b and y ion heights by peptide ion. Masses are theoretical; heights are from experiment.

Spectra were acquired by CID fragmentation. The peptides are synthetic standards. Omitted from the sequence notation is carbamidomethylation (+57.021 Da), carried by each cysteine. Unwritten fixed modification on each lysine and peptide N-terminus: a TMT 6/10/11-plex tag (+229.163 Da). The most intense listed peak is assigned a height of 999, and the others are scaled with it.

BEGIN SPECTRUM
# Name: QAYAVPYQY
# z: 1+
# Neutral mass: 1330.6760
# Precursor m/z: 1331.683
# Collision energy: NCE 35
429.266 70 <b2> / 570.256 30 <y4> / 592.329 220 <b3> / 663.366 460 <b4> / 762.435 999 <b5> /
859.488 10 <b6> / 1022.551 60 <b7> / 1150.609 160 <b8>
END SPECTRUM

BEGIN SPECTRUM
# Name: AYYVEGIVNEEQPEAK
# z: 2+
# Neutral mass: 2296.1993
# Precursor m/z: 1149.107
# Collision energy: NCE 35
376.276 120 <y1> / 447.313 250 <y2> / 464.271 250 <b2> / 576.355 30 <y3> / 627.334 400 <b3> /
636.835 40 <y9^2+> / 673.408 999 <y4> / 726.402 400 <b4> / 786.409 10 <y12^2+> / 801.467 160 <y5> /
855.445 579 <b5> / 912.466 519 <b6> / 930.509 230 <y6> / 999.007 130 <y15^2+> / 1025.551 659 <b7> /
1059.552 160 <y7> / 1124.619 450 <b8> / 1173.595 410 <y8> / 1238.662 140 <b9> / 1272.663 509 <y9> /
1367.704 200 <b10> / 1385.747 60 <y10> / 1442.769 460 <y11> / 1496.747 200 <b11> / 1571.811 240 <y12> /
1624.806 360 <b12> / 1670.880 110 <y13> / 1833.943 80 <y14> / 1850.901 70 <b14> / 1921.938 60 <b15> /
1997.006 40 <y15>
END SPECTRUM

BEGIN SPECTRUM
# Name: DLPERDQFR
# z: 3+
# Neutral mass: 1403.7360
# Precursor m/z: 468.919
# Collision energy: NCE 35
175.119 80 <y1> / 322.187 40 <y2> / 345.197 659 <b1> / 361.191 340 <y5^2+> / 420.742 110 <b5^2+> /
450.246 390 <y3> / 458.281 350 <b2> / 478.256 440 <b6^2+> / 530.780 999 <y8^2+> / 542.285 140 <b7^2+> /
565.273 130 <y4> / 615.819 240 <b8^2+> / 684.377 180 <b4>
END SPECTRUM